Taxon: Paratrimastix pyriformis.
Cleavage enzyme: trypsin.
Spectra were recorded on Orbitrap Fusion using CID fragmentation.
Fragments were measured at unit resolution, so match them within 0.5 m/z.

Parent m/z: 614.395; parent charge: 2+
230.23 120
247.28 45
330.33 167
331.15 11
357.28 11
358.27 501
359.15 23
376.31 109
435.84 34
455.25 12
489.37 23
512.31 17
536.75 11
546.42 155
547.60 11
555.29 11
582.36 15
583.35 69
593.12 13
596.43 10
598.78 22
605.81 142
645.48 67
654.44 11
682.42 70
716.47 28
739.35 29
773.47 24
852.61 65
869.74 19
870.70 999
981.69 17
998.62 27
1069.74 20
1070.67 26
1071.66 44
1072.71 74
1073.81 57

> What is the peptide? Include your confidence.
{"[TMT6plex]-QPGAVGIK[TMT6plex]": "very strong, 99%"}

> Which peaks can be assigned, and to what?
376.31  y1
489.37  y2
546.42  y3
645.48  y4
716.47  y5
773.47  y6
870.70  y7
435.84  y7++
358.27  b1
512.31  b3
583.35  b4
682.42  b5
739.35  b6
330.33  a1
359.15  b1 isotope
547.60  y3 isotope